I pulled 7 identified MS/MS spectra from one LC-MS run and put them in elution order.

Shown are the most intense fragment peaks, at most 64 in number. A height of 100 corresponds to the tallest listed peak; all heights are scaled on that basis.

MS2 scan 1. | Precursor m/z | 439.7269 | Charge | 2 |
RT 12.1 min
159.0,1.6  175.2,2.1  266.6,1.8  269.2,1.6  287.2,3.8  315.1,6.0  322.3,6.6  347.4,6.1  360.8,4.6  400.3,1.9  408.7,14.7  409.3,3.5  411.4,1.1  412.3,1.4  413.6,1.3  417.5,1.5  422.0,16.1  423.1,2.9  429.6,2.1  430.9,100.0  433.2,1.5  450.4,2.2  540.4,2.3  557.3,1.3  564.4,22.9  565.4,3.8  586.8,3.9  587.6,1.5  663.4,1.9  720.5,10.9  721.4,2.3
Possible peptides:
1) GTGVNQFR [0.99]
Modified residues: none
Molecular formula: C37H59N13O12
Intensity explained: 72%
Bonds covered: 5 of 7
Precursor neutral mass: 877.439 Da
Residues whose order the peaks leave open: G1-T2, G3-V4
Peak labels:
430.9 parent-H2O(2+)
564.4 y4
720.5 y6
322.3 y2
315.1 b4
360.8 y6(2+)
565.4 y4 M+1
287.2 a4
721.4 y6 M+1
540.4 b6-NH3
450.4 y3
175.2 y1
557.3 b6

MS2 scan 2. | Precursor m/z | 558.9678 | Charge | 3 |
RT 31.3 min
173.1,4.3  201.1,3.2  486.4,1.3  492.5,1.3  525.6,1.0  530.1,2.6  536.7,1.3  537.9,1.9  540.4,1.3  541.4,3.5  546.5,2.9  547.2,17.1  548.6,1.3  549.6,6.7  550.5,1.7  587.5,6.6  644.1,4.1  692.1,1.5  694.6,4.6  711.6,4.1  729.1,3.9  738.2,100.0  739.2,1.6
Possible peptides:
1) SISTIDGSELPGKDKK [0.90]
Modified residues: none
Molecular formula: C71H123N19O27
Intensity explained: 69%
Bonds covered: 4 of 15
Precursor neutral mass: 1673.882 Da
Residues whose order the peaks leave open: S1-I2, D6-K16
Peak labels:
738.2 y14(2+)
587.5 y11(2+)
694.6 y13(2+)
173.1 a2
644.1 y12(2+)
201.1 b2

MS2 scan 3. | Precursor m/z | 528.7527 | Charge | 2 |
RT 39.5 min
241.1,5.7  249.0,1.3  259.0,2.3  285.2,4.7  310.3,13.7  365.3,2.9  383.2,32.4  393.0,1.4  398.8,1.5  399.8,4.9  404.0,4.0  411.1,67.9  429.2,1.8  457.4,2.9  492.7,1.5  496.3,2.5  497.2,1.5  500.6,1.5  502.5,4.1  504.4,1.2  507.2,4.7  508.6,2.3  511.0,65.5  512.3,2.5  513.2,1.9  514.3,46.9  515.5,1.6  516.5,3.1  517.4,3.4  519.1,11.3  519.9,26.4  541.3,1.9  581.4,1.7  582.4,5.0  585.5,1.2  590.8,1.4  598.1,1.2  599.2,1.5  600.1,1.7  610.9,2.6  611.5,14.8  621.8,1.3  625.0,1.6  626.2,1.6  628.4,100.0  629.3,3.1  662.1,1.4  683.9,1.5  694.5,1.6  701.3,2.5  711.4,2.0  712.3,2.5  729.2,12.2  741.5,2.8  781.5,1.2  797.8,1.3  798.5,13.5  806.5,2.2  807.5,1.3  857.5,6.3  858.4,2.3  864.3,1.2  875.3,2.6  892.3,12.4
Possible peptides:
1) EEGINGFYK [0.99]
Modified residues: none
Molecular formula: C48H69N11O16
Intensity explained: 43%
Bonds covered: 6 of 8
Precursor neutral mass: 1055.491 Da
Residues whose order the peaks leave open: Y8-K9
Peak labels:
628.4 y5
514.3 y4
519.9 parent-H2O(2+)
310.3 y2
798.5 y7
241.1 b2-H2O
582.4 b6-H2O
399.8 y7(2+)
629.3 y5 M+1
457.4 y3
741.5 y6
496.3 y4-H2O
259.0 b2
515.5 y4 M+1

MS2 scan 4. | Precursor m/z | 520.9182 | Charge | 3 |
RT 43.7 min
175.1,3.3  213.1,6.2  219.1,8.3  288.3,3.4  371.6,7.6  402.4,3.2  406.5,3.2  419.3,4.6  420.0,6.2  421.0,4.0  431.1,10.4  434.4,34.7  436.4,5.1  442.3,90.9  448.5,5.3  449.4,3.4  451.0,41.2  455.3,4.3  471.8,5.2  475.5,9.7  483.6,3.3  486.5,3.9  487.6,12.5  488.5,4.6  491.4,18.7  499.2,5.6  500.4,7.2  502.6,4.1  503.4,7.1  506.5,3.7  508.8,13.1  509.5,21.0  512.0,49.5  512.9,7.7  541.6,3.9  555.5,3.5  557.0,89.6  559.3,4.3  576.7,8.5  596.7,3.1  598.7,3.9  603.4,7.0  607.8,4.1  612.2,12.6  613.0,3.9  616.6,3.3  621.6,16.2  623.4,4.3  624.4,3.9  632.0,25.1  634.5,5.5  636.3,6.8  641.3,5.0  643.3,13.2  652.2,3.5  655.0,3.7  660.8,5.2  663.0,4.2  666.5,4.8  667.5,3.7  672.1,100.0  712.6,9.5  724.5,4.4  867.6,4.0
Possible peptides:
1) AFTEPDEHFQAIR [0.99]
Modified residues: none
Molecular formula: C70H101N19O22
Intensity explained: 43%
Bonds covered: 8 of 12
Precursor neutral mass: 1559.733 Da
Residues whose order the peaks leave open: A1-F2, P5-D6, E7-H8, Q10-A11
Peak labels:
672.1 y11(2+)
557.0 y9(2+)
451.0 y7(2+)
491.4 y12-H2O(3+)
621.6 y10(2+)
643.3 b6-H2O
612.2 y10-H2O(2+)
487.6 y4
431.1 b4-H2O
219.1 b2
634.5 y5
488.5 y4 M+1
288.3 y2
175.1 y1

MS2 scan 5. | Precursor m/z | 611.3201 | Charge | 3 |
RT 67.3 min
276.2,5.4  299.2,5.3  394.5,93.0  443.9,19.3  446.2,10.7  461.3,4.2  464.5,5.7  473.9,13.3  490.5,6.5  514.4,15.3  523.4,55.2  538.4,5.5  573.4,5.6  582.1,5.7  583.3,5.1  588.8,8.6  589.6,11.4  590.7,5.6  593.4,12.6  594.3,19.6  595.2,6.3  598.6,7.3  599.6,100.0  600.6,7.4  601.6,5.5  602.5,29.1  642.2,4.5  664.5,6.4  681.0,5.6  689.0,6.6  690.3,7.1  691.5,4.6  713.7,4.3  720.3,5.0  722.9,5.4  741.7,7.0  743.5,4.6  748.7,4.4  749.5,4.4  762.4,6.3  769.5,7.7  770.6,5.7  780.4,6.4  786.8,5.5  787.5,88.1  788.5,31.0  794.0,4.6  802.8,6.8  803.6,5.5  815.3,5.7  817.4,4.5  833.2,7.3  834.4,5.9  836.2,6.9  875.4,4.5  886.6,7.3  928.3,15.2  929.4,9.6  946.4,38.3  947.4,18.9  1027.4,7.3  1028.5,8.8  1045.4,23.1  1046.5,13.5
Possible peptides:
1) EAEFNEIIVPTVDTVR [0.90]
Modified residues: none
Molecular formula: C81H130N20O28
Intensity explained: 55%
Bonds covered: 5 of 15
Precursor neutral mass: 1830.938 Da
Residues whose order the peaks leave open: E1-E6, V12-R16
Peak labels:
394.5 y7(2+)
787.5 y7
523.4 b9(2+)
946.4 b8
788.5 y7 M+1
1045.4 b9
443.9 y8(2+)
947.4 b8 M+1
514.4 b9-H2O(2+)
928.3 b8-H2O
1046.5 b9 M+1
473.9 b8(2+)
589.6 y5
929.4 b8-H2O M+1
1028.5 b9-NH3
886.6 y8
690.3 y6
815.3 b7-H2O
590.7 y5 M+1
720.3 b6

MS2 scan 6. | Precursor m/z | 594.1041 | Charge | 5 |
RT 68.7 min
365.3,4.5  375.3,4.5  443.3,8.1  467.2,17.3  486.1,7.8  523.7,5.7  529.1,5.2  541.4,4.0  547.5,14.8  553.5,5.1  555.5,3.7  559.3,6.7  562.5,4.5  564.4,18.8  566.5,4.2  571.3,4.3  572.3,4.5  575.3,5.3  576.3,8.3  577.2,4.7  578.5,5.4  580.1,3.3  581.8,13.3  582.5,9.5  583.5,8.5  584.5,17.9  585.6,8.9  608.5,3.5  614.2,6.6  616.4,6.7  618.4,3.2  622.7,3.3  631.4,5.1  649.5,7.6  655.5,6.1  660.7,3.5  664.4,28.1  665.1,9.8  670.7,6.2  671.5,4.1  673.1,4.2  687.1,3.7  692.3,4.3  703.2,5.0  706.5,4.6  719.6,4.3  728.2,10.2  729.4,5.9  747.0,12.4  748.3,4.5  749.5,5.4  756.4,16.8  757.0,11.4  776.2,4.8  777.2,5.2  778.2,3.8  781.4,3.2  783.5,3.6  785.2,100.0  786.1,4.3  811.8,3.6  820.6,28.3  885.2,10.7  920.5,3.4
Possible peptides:
1) M(ox)KPGSVIVDLAAEAGGNFETTRPGELYK [0.90]
Modified residues: oxidation on M1
Molecular formula: C130H208N34O43S
Intensity explained: 46%
Bonds covered: 9 of 27
Protein match: NAD(P) transhydrogenase, mitochondrial (CGI_10012611, K1QU53)
Organism: Magallana gigas
Precursor neutral mass: 2965.484 Da
Residues whose order the peaks leave open: M1-V6, V8-A11, N17-R22, P23-K28
Peak labels:
785.2 y14(2+)
820.6 y15(2+)
664.4 b13(2+)
564.4 b11(2+)
756.4 y13(2+)
547.5 y15(3+)
747.0 y21(3+)
757.0 b16(2+)
885.2 y16(2+)
728.2 b15(2+) or y12(2+)
616.4 b6
706.5 y6

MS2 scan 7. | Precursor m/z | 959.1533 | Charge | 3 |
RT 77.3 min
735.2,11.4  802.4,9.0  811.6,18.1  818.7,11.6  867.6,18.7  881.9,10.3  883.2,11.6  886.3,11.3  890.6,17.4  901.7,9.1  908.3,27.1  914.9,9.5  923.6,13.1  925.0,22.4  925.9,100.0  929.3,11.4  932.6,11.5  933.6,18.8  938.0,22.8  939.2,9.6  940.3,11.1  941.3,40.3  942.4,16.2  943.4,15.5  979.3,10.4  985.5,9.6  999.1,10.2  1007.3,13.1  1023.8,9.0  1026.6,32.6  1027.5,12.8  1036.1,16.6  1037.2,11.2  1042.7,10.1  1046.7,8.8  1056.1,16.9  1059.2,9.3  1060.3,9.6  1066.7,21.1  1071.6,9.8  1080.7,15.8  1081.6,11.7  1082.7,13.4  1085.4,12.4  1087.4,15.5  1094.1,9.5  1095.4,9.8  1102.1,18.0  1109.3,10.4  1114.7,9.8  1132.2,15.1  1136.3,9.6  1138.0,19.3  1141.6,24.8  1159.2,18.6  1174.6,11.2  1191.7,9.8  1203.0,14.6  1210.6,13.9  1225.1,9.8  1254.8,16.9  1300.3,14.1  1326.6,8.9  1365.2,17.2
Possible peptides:
1) YGFPFLFKDVDEYIDPVIDNVLEK [0.90]
Modified residues: none
Molecular formula: C138H199N27O40
Intensity explained: 23%
Bonds covered: 5 of 23
Precursor neutral mass: 2874.438 Da
Residues whose order the peaks leave open: Y1-Y13, P16-V17, I18-E23
Peak labels:
925.9 b15(2+)
1026.6 y9
1141.6 y10
811.6 b13(2+)
1365.2 b23(2+)
1254.8 y11 or y21(2+)
1027.5 y9 M+1
1023.8 b17(2+)

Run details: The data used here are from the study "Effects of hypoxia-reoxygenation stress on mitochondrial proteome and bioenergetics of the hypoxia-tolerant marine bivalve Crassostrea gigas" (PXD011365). The sample under study is from Magallana gigas. Digestion: trypsin. These are CID spectra. Fragments were measured at unit resolution, so match them within 0.5 m/z.